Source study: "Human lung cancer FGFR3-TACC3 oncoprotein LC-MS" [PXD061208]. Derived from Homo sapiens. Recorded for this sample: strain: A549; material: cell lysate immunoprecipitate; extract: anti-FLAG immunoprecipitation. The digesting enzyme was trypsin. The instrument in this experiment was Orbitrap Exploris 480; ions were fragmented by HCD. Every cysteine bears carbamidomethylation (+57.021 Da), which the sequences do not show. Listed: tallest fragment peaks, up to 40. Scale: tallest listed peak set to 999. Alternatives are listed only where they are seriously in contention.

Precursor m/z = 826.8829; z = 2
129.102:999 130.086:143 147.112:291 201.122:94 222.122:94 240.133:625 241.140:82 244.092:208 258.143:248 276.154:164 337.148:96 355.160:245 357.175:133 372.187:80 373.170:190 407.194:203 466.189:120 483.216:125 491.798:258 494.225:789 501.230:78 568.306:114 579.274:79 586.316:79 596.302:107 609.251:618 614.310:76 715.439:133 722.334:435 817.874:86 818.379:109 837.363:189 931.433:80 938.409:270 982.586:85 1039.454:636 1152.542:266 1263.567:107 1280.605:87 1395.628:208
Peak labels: 147.112 y_1 +K | 276.154 y_2 +E | 407.194 y_3 +M | 494.225 y_4 +S | 609.251 y_5 +N(+0.98) | 722.334 y_6 +L | 837.363 y_7 +D | 938.409 y_8 +T | 1039.454 y_9 +T | 1152.542 y_10 +L | 1280.605 y_11 +Q | 1395.628 y_12 +D | 258.143 b_2 +EK | 373.170 b_3 +D | 501.230 b_4 +Q | 614.310 b_5 +L | 931.433 b_8 +TTD | 129.102 y_1-H2O | 130.086 y_1-NH3 | 1263.567 y_11-NH3 | 240.133 b_2-H2O | 355.160 b_3-H2O | 483.216 b_4-H2O | 596.302 b_5-H2O | 586.316 a_5 | 817.874 parent-H2O^2+ | 244.092 internal DQ | 357.175 internal DQL | 372.187 internal KDQ | 818.379 parent-H2O^2+ isotope
First choice: EKDQLTTDLN(+0.98)SMEK
Confidence: confident, 99%
Formula: C67H113N17O29S; Theoretical neutral mass: 1651.7611 Da; Mass error: -5.9 ppm; Intensity explained: 87%; Cleavages seen: 12 of 13; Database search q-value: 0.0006; From protein: Transforming acidic coiled-coil-containing protein 3 (TACC3, Q9Y6A5); Stretches of unproven order: E1-K2